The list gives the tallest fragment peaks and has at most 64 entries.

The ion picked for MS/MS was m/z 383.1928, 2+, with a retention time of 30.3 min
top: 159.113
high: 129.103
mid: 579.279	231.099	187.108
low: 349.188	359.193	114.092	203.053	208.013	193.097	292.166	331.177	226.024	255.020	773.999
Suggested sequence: SVGYKPD (90%)
Precursor mass error: +0.8 ppm; Explained intensity: 67%; Species: Homo sapiens
Fragment assignments:
- 231.10: y2+ +PD
- 359.19: y3+ +K
- 579.28: y5+ +GY
- 187.11: b2+ +SV
- 159.11: a2+
- 292.17: int(YK)
- 349.19: int(GYK)

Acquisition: The sample under study is from Homo sapiens. Fragmentation mode: HCD.